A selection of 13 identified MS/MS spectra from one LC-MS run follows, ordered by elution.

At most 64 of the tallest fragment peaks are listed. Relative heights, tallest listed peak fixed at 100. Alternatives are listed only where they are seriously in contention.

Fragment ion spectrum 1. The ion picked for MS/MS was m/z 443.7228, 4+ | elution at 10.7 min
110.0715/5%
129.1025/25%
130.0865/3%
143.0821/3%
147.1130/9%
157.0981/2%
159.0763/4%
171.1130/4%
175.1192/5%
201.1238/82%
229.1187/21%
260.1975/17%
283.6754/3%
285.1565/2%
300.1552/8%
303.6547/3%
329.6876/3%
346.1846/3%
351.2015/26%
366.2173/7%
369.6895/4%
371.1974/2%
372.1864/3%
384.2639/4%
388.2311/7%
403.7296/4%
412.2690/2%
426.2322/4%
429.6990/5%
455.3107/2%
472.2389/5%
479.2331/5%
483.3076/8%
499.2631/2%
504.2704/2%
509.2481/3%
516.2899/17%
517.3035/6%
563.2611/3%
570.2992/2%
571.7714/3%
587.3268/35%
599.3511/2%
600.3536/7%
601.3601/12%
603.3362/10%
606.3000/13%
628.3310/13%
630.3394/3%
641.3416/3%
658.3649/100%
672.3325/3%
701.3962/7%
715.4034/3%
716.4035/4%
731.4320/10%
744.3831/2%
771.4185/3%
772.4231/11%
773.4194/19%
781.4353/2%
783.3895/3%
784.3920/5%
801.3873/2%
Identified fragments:
- 175.1192: y1 +R
- 346.1846: y4 +GGG
- 509.2481: y5 +Y
- 606.3000: y6 +P
- 303.6547: y6^2
- 372.1864: y7^2 +H
- 429.6990: y8^2 +D
- 479.2331: y9^2 +V
- 571.7714: y11^2 +NA
- 412.2690: b4
- 483.3076: b5 +A
- 630.3394: b6 +M(ox)
- 744.3831: b7 +N
- 563.2611: y11-17^2
- 455.3107: a5
- 110.0715: H immonium
Candidate sequences:
- VRGVAM(ox)NAVDHPYGGGR, very likely
Mods: oxidation on M6
Formula: C74H118N26O23S
Monoisotopic mass: 1770.8584 Da
Explained intensity: 11%
Protein: Large ribosomal subunit protein uL2 (rpl2, Q6LX08)
Residues: 193-209
Residues the ladder does not order: V1-V4
Likely also present: DIAAQNVR/2 at m/z 443.74, with b2 229.1187, b3 300.1552, y3 388.2311, y4 516.2899, y5 587.3268, y6 658.3649

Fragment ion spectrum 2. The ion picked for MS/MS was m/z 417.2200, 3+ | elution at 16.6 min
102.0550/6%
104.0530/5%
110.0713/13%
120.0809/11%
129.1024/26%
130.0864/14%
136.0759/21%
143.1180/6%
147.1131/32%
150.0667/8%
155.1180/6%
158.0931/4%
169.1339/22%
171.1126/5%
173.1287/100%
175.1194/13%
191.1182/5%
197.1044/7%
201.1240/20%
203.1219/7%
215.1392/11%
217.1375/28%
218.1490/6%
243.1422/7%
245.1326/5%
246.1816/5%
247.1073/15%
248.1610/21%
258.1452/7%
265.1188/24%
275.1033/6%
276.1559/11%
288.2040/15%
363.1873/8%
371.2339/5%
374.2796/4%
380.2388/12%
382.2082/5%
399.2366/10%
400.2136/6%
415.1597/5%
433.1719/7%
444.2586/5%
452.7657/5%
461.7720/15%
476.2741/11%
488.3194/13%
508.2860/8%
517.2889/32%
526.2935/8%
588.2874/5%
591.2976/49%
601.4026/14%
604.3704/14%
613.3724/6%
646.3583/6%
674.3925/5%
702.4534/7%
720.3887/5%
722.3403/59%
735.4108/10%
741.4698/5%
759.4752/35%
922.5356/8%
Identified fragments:
- 147.1131: y1 +K
- 276.1559: y2 +E
- 245.1326: y5^2 +AAA
- 674.3925: y7 +GK
- 129.1024: y1-18
- 130.0864: y1-17
- 258.1452: y2-18
- 400.2136: y4-18
- 191.1182: a2
- 102.0550: E immonium
- 120.0809: F immonium
Candidate sequences:
- AFEDIGKAAAEK, very likely
Mods: none
Formula: C55H88N14O19
Monoisotopic mass: 1248.6350 Da
Explained intensity: 15%
Protein: Probable chemotaxis-related protein (MMP0932, Q6LYQ6)
Residues: 38-49
Residues the ladder does not order: A1-I5, G6-K7

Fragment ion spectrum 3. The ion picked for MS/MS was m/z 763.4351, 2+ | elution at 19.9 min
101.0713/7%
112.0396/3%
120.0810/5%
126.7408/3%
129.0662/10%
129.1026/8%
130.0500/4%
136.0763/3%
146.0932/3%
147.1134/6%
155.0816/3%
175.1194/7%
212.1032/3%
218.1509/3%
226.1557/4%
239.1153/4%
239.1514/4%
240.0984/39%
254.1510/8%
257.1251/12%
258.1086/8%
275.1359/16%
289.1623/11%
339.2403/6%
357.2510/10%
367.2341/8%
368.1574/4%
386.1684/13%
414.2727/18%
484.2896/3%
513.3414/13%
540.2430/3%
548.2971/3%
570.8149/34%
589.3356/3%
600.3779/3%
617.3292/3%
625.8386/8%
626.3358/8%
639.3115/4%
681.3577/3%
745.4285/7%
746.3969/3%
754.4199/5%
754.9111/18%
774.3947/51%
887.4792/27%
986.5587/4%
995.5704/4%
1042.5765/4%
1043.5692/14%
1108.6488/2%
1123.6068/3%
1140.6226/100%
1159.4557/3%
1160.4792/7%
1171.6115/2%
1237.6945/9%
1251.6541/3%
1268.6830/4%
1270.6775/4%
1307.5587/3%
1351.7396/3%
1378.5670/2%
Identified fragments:
- 175.1194: y1 +R
- 289.1623: y2 +N
- 1042.5765: y9
- 1171.6115: y10 +E
- 1270.6775: y11 +V
- 484.2896: b4
- 995.5704: b9
- 1108.6488: b10 +I
- 1237.6945: b11 +E
- 1351.7396: b12 +N
- 239.1514: b2-17
- 754.4199: p-18^2
- 754.9111: p-17^2
Candidate sequences:
- VRVENGNLIIENR, very likely
Mods: none
Formula: C64H112N22O21
Monoisotopic mass: 1524.8372 Da
Explained intensity: 13%
Protein: 4Fe-4S ferredoxin-type domain-containing protein (ehaQ, Q6LX88)
Residues: 89-101
Residues the ladder does not order: V1-R2, N5-I9

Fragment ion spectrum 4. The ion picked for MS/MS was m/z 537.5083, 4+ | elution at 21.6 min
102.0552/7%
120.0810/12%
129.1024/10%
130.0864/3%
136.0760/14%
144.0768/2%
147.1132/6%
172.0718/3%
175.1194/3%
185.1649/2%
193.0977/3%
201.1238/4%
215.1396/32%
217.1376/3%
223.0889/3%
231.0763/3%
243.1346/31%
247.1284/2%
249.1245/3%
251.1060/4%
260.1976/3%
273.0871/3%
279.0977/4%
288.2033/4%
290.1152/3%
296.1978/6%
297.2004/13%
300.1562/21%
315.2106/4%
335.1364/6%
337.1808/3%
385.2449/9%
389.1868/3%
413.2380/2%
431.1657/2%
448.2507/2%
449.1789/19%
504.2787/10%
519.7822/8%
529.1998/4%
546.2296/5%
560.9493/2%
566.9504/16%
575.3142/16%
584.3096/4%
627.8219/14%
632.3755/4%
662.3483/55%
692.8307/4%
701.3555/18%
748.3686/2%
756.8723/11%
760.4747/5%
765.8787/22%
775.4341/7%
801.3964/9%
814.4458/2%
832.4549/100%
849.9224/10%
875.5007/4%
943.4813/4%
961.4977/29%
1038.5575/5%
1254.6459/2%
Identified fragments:
- 147.1132: y1 +K
- 632.3755: y5
- 760.4747: y6 +K
- 875.5007: y7 +D
- 1038.5575: y8 +Y
- 519.7822: y8^2
- 584.3096: y9^2 +E
- 1254.6459: y10 +S
- 627.8219: y10^2
- 701.3555: y11^2 +F
- 765.8787: y12^2 +E
- 801.3964: y13^2 +A
- 849.9224: y14^2 +P
- 566.9504: y14^3
- 172.0718: b2 +NG
- 335.1364: b3 +Y
- 449.1789: b4 +N
- 546.2296: b5 +P
- 129.1024: y1-18
- 130.0864: y1-17
- 756.8723: y12-18^2
- 431.1657: b4-18
- 529.1998: b5-17
- 144.0768: a2
- 102.0552: E immonium
- 120.0810: F immonium
- 136.0760: Y immonium
Candidate sequences:
- NGYNPAEFSEYDKSRLEK, near certain
Mods: none
Formula: C94H139N25O33
Monoisotopic mass: 2145.9967 Da
Explained intensity: 36%
Protein: Lysine--tRNA ligase (lysS, P0CW67)
Residues: 405-422
Residues the ladder does not order: N1-G2, S14-E17
Likely also present: IEGLSASEIR/2 at m/z 537.80, with y1 175.1194, b2 243.1346, y2 288.2033, b3 300.1562, b4 413.2380, y4 504.2787, y5 575.3142, y6 662.3483, y7 775.4341, y8 832.4549, y9 961.4977

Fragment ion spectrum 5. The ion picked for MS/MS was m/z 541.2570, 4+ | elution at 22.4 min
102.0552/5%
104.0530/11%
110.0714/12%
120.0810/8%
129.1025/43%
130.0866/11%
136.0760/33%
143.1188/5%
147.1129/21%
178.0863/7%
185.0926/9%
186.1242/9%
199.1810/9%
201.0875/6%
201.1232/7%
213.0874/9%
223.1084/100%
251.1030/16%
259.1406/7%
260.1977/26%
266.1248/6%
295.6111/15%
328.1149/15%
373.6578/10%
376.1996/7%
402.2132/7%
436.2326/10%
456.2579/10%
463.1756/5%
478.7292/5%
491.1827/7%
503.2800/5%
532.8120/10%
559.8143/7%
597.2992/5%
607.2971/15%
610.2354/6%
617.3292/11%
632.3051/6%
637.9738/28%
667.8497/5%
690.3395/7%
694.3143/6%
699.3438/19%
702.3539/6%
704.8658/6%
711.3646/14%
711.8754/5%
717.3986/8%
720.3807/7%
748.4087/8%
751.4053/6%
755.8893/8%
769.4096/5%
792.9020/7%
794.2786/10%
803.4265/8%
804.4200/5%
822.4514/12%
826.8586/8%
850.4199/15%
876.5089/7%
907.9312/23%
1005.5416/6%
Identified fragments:
- 147.1129: y1 +K
- 260.1977: y2 +L
- 748.4087: y6
- 876.5089: y7 +K
- 1005.5416: y8 +E
- 503.2800: y8^2
- 559.8143: y9^2 +I
- 617.3292: y10^2 +D
- 667.8497: y11^2 +T
- 711.3646: y12^2 +S
- 792.9020: y13^2 +Y
- 850.4199: y14^2 +D
- 907.9312: y15^2 +D
- 637.9738: y16^3 +P
- 478.7292: y16^4
- 251.1030: b2 +SY
- 463.1756: b4 +PD
- 129.1025: y1-18
- 130.0866: y1-17
- 702.3539: y12-18^2
- 223.1084: a2
- 185.0926: PD-28 internal
- 213.0874: PD internal
- 328.1149: PDD internal
- 102.0552: E immonium
- 104.0530: M immonium
- 136.0760: Y immonium
Candidate sequences:
- SYPDDYSTDIEKNKMDLK, near certain
Mods: none
Formula: C93H144N22O35S
Monoisotopic mass: 2160.9885 Da
Explained intensity: 60%
Protein: Proteasome-activating nucleotidase (pan, Q6LWR0)
Residues: 2-19
Residues the ladder does not order: S1-Y2, N13-D16

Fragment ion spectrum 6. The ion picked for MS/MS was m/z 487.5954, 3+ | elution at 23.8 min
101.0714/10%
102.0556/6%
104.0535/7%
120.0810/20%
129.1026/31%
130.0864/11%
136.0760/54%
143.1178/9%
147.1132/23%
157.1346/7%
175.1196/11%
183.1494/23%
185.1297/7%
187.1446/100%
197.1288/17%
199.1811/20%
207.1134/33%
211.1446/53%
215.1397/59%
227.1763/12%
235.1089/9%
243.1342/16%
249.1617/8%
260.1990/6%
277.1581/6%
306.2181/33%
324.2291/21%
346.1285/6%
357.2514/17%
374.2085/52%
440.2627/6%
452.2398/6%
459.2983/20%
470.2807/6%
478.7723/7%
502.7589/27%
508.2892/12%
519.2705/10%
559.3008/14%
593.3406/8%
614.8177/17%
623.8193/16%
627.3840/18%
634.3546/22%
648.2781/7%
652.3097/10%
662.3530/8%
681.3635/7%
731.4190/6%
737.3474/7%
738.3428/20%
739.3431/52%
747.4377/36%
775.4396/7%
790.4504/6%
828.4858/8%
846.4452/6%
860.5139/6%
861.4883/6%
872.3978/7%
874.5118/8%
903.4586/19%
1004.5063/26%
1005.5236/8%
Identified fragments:
- 147.1132: y1 +K
- 260.1990: y2 +L
- 357.2514: y3 +P
- 731.4190: y6 +DKM
- 846.4452: y7 +D
- 903.4586: y8 +G
- 452.2398: y8^2
- 1004.5063: y9 +T
- 502.7589: y9^2
- 559.3008: y10^2 +L
- 623.8193: y11^2 +E
- 215.1397: b2 +TL
- 129.1026: y1-18
- 130.0864: y1-17
- 470.2807: y4-18
- 614.8177: y11-18^2
- 197.1288: b2-18
- 187.1446: a2
- 102.0556: E immonium
- 104.0535: M immonium
Candidate sequences:
- TLELTGDDKMPLK, near certain
Mods: none
Formula: C63H109N15O22S
Monoisotopic mass: 1459.7592 Da
Explained intensity: 37%
Protein: Polyferredoxin, associated with F420-non-reducing hydrogenase (vhuB, Q6LWL7)
Residues: 347-359
Residues the ladder does not order: T1-L2, D8-M10

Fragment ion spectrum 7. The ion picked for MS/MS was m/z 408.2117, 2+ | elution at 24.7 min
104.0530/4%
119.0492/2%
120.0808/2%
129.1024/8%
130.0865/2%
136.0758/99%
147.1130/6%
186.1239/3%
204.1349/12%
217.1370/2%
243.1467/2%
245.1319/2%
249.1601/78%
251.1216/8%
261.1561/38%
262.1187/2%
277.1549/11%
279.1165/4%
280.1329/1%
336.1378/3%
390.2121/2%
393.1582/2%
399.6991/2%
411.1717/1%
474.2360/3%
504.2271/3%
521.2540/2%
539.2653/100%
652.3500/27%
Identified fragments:
- 147.1130: y1 +K
- 204.1349: y2 +G
- 261.1561: y3 +G
- 539.2653: y5 +MF
- 652.3500: y6 +I
- 277.1549: b2 +YI
- 129.1024: y1-18
- 130.0865: y1-17
- 186.1239: y2-18
- 243.1467: y3-18
- 390.2121: y4-18
- 249.1601: a2
- 399.6991: p-17^2
- 217.1370: IM-28 internal
- 245.1319: IM internal
- 251.1216: MF-28 internal
- 262.1187: FGG internal
- 279.1165: MF internal
- 336.1378: MFG internal
- 393.1582: MFGG internal
- 104.0530: M immonium
- 120.0808: F immonium
- 136.0758: Y immonium
Candidate sequences:
- YIMFGGK, near certain
Mods: none
Formula: C39H58N8O9S
Monoisotopic mass: 814.4047 Da
Explained intensity: 97%
Protein: Putative arsenical pump-driving ATPase (arsA, Q6M0V5)
Residues: 26-32
Residues the ladder does not order: M3-F4

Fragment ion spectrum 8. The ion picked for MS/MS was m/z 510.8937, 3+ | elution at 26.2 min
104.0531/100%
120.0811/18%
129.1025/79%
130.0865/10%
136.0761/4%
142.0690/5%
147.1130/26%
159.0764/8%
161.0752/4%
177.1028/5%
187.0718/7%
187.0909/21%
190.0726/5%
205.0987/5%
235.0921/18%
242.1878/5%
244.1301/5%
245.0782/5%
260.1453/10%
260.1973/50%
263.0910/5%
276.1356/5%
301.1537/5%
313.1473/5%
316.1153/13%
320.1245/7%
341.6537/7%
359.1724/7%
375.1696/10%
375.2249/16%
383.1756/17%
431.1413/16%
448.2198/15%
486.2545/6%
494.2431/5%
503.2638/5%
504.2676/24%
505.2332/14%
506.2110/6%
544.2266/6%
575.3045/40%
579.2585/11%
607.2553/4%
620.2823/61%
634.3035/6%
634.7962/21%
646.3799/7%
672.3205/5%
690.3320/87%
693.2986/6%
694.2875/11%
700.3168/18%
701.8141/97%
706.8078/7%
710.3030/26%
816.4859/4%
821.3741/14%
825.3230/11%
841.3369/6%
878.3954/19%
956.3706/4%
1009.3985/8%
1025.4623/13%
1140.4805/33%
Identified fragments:
- 147.1130: y1 +K
- 260.1973: y2 +L
- 375.2249: y3 +D
- 504.2676: y4 +E
- 575.3045: y5 +A
- 690.3320: y6 +D
- 821.3741: y7 +M
- 878.3954: y8 +G
- 1025.4623: y9 +F
- 1140.4805: y10 +D
- 634.7962: y11^2 +K
- 700.3168: y12^2 +M
- 263.0910: b2 +MM
- 506.2110: b4 +KD
- 710.3030: b6 +FG
- 841.3369: b7 +M
- 956.3706: b8 +D
- 129.1025: y1-18
- 130.0865: y1-17
- 242.1878: y2-18
- 486.2545: y4-18
- 672.3205: y6-18
- 245.0782: b2-18
- 187.0909: b3-18^2
- 1009.3985: b9-18
- 235.0921: a2
- 159.0764: DA-28 internal
- 177.1028: FG-28 internal
- 187.0718: DA internal
- 205.0987: FG internal
- 244.1301: KD internal
- 260.1453: MK internal
- 316.1153: DAE internal
- 320.1245: DFG internal
- 375.1696: MKD internal
- 431.1413: DAED internal
- 448.2198: KDFG internal
- 104.0531: M immonium
- 120.0811: F immonium
Candidate sequences:
- MMKDFGMDAEDLK, near certain
Mods: none
Formula: C64H103N15O22S3
Monoisotopic mass: 1529.6564 Da
Explained intensity: 71%
Protein: Nascent polypeptide-associated complex protein (nac, Q6M0I0)
Residues: 19-31
Residues the ladder does not order: none

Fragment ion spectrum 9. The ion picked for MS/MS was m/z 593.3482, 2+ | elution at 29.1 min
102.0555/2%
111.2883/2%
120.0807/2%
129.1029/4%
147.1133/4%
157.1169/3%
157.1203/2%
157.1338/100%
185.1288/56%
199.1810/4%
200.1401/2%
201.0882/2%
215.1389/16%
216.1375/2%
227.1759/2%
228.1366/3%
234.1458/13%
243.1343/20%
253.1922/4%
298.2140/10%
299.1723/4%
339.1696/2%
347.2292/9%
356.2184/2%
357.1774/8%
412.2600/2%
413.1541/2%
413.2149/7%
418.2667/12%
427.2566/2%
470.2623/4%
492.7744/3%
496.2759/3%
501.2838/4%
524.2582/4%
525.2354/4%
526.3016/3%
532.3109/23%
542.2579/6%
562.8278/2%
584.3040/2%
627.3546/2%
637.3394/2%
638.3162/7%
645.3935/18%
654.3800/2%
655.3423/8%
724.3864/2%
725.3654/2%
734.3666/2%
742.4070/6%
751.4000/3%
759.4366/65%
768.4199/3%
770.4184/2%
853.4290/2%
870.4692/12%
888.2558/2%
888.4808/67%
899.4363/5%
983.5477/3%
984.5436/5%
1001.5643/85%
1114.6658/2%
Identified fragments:
- 147.1133: y1 +K
- 234.1458: y2 +S
- 347.2292: y3 +L
- 418.2667: y4 +A
- 532.3109: y5 +N
- 645.3935: y6 +L
- 759.4366: y7 +N
- 888.4808: y8 +E
- 1001.5643: y9 +L
- 501.2838: y9^2
- 185.1288: b2 +AI
- 298.2140: b3 +L
- 427.2566: b4 +E
- 654.3800: b6 +NL
- 768.4199: b7 +N
- 129.1029: y1-18
- 216.1375: y2-18
- 742.4070: y7-17
- 870.4692: y8-18
- 983.5477: y9-18
- 984.5436: y9-17
- 492.7744: y9-17^2
- 751.4000: b7-17
- 157.1338: a2
- 199.1810: IL-28 internal
- 200.1401: NL-28 internal
- 215.1389: LE-28 internal
- 227.1759: IL internal
- 228.1366: NL internal
- 243.1343: LE internal
- 299.1723: LNA internal
- 339.1696: LEN-18 internal
- 356.2184: ILE internal
- 357.1774: LEN internal
- 413.2149: NLNA internal
- 470.2623: ILEN internal
- 102.0555: E immonium
Candidate sequences:
- AILENLNALSK, near certain
Mods: none
Formula: C52H92N14O17
Monoisotopic mass: 1184.6765 Da
Explained intensity: 88%
Protein: A-type ATP synthase subunit I (atpI, Q6LYF2)
Residues: 265-275
Residues the ladder does not order: A1-I2

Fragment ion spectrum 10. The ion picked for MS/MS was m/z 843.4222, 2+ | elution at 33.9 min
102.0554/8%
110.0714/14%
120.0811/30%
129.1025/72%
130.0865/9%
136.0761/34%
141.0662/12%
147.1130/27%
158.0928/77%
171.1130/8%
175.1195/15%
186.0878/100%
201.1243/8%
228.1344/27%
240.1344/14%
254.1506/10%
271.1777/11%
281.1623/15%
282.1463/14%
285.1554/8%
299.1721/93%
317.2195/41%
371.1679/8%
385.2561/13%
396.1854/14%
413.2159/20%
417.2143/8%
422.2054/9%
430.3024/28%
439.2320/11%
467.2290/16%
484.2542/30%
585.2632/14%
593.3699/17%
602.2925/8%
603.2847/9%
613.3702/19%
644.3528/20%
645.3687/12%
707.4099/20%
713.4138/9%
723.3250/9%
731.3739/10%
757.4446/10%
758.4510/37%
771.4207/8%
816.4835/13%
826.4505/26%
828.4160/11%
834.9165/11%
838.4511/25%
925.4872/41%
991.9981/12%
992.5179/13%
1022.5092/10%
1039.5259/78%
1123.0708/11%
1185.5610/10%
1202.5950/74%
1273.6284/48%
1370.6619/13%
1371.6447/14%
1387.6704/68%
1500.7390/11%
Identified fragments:
- 147.1130: y1 +K
- 317.2195: y3 +GL
- 430.3024: y4 +L
- 593.3699: y5 +Y
- 707.4099: y6 +N
- 838.4511: y7 +M
- 925.4872: y8 +S
- 1039.5259: y9 +N
- 1202.5950: y10 +Y
- 1273.6284: y11 +A
- 1387.6704: y12 +N
- 186.0878: b2 +NA
- 299.1721: b3 +L
- 413.2159: b4 +N
- 484.2542: b5 +A
- 129.1025: y1-18
- 130.0865: y1-17
- 1022.5092: y9-17
- 1185.5610: y10-17
- 281.1623: b3-18
- 282.1463: b3-17
- 396.1854: b4-17
- 467.2290: b5-17
- 158.0928: a2
- 271.1777: a3
- 171.1130: LG internal
- 228.1344: LN internal
- 136.0761: Y immonium
Candidate sequences:
- NALNAYNSMNYLGLK, near certain
Mods: none
Formula: C74H116N20O23S
Monoisotopic mass: 1684.8243 Da
Explained intensity: 69%
Protein: Methyltransferase related protein (MMP1307, Q6LXP2)
Residues: 297-311
Residues the ladder does not order: N1-A2, G13-L14

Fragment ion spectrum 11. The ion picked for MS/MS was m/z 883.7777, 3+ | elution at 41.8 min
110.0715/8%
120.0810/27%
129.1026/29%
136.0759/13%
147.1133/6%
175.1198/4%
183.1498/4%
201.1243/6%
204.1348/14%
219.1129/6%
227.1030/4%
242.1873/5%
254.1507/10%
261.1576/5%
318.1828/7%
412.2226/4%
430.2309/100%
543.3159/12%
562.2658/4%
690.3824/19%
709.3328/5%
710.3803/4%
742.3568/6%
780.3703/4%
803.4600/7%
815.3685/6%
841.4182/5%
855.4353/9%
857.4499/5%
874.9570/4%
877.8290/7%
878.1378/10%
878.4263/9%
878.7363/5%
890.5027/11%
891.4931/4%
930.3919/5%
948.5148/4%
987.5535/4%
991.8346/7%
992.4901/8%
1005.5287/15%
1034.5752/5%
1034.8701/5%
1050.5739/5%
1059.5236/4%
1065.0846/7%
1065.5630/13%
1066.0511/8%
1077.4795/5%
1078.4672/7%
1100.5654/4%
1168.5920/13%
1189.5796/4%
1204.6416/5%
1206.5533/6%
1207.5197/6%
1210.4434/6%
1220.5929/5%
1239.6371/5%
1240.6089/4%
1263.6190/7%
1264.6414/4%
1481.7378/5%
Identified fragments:
- 147.1133: y1 +K
- 204.1348: y2 +G
- 430.2309: y4 +PE
- 543.3159: y5 +I
- 690.3824: y6 +F
- 803.4600: y7 +I
- 890.5027: y8 +S
- 1005.5287: y9 +D
- 1168.5920: y10 +Y
- 1239.6371: y11 +A
- 1189.5796: y22^2
- 1059.5236: b11
- 1263.6190: b13 +FG
- 1481.7378: b15 +FA
- 129.1026: y1-18
- 412.2226: y4-18
- 254.1507: b3-18
- 201.1243: IS internal
- 219.1129: FA internal
- 227.1030: PE internal
- 242.1873: IK internal
- 120.0810: F immonium
- 136.0759: Y immonium
Candidate sequences:
- GTISTEIKDGGFGFAYDSIFIPEGK, near certain
Mods: none
Formula: C122H181N27O39
Monoisotopic mass: 2648.3010 Da
Explained intensity: 58%
Protein: dITP/XTP pyrophosphatase (MMP0214, Q6M0Q5)
Residues: 127-151
Residues the ladder does not order: G1-I3, S4-G11, F12-G13, P22-E23

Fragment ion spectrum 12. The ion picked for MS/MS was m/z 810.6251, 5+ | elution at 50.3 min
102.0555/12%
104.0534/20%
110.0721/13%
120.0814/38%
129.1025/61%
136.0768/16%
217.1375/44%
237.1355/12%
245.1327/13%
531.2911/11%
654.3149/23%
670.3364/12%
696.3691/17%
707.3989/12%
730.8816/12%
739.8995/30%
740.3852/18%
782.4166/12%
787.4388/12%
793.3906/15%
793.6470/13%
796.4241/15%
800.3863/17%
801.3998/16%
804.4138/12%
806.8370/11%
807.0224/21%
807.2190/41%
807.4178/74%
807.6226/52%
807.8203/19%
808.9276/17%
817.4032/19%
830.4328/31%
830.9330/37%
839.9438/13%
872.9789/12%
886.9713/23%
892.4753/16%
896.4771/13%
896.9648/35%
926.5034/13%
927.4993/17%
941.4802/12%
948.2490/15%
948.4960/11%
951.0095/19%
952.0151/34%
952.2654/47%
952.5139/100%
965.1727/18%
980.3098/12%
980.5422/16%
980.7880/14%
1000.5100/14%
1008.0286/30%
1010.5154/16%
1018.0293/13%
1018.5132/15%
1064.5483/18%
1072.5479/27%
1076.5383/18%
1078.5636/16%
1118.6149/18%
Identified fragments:
- 245.1327: y6^3
- 830.4328: y14^2
- 886.9713: y15^2 +I
- 951.0095: y16^2 +Q
- 1008.0286: y17^2 +N
- 1072.5479: y18^2 +E
- 237.1355: b2 +HV
- 696.3691: b12^2
- 739.8995: b13^2 +S
- 796.4241: b14^2 +I
- 531.2911: b14^3
- 839.9438: b15^2 +S
- 896.9648: b16^2 +N
- 1018.0293: b18^2 +LE
- 129.1025: y1-18
- 730.8816: b13-18^2
- 830.9330: b15-18^2
- 807.0224: p-18^5
- 807.2190: p-17^5
- 102.0555: E immonium
- 110.0721: H immonium
- 120.0814: F immonium
- 136.0768: Y immonium
- 807.4178: p-17^5+i
- 807.6226: p-17^5+2i
- 807.8203: p-17^5+3i
Candidate sequences:
- HVIEFKPLNPSESISNLENQIFNGLKGFYEKTNNK, very likely
Mods: none
Formula: C183H282N48O56
Monoisotopic mass: 4048.0694 Da
Explained intensity: 48%
Protein: Gamma-glutamyl:cysteine ligase YbdK (ATP-grasp superfamily) (MMP0437, Q6M035)
Residues: 50-84
Residues the ladder does not order: H1-V2, I3-E12, F22-Y29, E30-K35

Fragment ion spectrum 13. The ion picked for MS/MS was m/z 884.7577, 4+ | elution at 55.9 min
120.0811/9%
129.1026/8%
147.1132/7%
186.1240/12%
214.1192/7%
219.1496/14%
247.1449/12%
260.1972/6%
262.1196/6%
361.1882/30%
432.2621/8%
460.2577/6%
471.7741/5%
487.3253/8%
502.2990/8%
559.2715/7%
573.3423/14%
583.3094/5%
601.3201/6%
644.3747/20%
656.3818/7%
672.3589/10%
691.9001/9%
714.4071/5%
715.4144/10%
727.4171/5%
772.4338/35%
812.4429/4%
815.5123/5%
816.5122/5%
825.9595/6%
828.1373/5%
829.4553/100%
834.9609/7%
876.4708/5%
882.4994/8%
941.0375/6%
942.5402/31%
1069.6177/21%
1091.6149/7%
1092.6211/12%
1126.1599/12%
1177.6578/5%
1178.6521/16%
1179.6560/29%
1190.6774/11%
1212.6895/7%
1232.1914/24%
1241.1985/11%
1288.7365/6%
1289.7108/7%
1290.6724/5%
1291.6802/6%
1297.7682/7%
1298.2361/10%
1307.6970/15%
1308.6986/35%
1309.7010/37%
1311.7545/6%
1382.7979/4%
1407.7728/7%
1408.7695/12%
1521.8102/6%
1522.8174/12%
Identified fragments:
- 147.1132: y1 +K
- 260.1972: y2 +I
- 502.2990: y5 +NGA
- 573.3423: y6 +A
- 644.3747: y7 +A
- 715.4144: y8 +A
- 772.4338: y9 +G
- 829.4553: y10 +G
- 942.5402: y11 +I
- 471.7741: y11^2
- 559.2715: b6
- 672.3589: b7 +I
- 1212.6895: b12
- 1311.7545: b13 +V
- 656.3818: b13^2
- 1382.7979: b14 +A
- 691.9001: b14^2
- 727.4171: b15^2 +A
- 834.9609: b17^2 +QS
- 941.0375: b19^2 +LV
- 1069.6177: b21^2 +KE
- 1126.1599: b22^2 +L
- 1190.6774: b23^2 +E
- 1241.1985: b24^2 +T
- 129.1026: y1-18
- 825.9595: b17-18^2
- 882.4994: b18-18^2
- 1232.1914: b24-18^2
- 1288.7365: b25-18^2
- 214.1192: AAA internal
Candidate sequences:
- ASTVAEIKPTTLVAAQSLVKELETLIGGAAANGAIK, near certain
Mods: none
Formula: C156H271N41O51
Monoisotopic mass: 3534.9873 Da
Explained intensity: 53%
Protein: H(2)-forming methylenetetrahydromethanopterin dehydrogenase related protein (hmdII, Q6LWJ3)
Residues: 298-333
Residues the ladder does not order: A1-E6, K8-L12, Q16-S17, L18-V19, K20-E21, N32-A34
Likely also present: VFNVESFEDLVNLLK/2 at m/z 883.48, with b2 247.1449, b3 361.1882, b4 460.2577, y4 487.3253, y10 1177.6578

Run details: Species listed for the study: Nitratidesulfovibrio vulgaris str. Hildenborough and Methanococcus maripaludis S2. Sample conditions: treatment: monoculture; material: whole cells; medium: CCMA medium, anaerobic, 37 °C; time: stationary phase. Enzyme: trypsin. The peptide ions were fragmented by HCD; the mass spectrometer was Orbitrap Exploris 480.